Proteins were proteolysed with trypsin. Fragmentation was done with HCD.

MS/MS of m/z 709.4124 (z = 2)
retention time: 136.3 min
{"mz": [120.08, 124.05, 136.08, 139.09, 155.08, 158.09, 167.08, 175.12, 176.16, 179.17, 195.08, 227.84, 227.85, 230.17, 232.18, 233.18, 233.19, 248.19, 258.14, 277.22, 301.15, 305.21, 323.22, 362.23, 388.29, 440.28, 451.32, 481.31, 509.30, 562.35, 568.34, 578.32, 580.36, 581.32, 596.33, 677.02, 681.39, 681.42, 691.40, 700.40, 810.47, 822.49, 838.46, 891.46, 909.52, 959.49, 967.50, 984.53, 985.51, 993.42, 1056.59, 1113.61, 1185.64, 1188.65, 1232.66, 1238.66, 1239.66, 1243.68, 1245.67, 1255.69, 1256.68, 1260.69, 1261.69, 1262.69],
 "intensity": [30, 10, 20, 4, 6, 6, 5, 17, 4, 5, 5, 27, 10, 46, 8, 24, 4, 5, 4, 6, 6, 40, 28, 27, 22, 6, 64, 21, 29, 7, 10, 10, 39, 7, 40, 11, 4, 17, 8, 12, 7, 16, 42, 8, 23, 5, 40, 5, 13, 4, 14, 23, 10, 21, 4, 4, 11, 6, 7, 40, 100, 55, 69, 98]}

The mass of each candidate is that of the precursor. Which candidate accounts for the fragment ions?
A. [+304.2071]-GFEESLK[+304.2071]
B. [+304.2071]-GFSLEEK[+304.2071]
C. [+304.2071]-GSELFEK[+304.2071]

Choose B, [+304.2071]-GFSLEEK[+304.2071]. Per candidate, the matched b and y ions number 6 for A, 10 for B and 7 for C.

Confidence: 99%
Fragment assignments:
451.32 y1
580.36 y2
822.49 y4
909.52 y5
1056.59 y6
362.23 b1
509.30 b2
596.33 b3
838.46 b5
967.50 b6
562.35 y2-H2O
578.32 b3-H2O
691.40 b4-H2O
481.31 a2
568.34 a3
810.47 a5
700.40 prec-H2O++
120.08 Imm-F
305.21 cleaved tag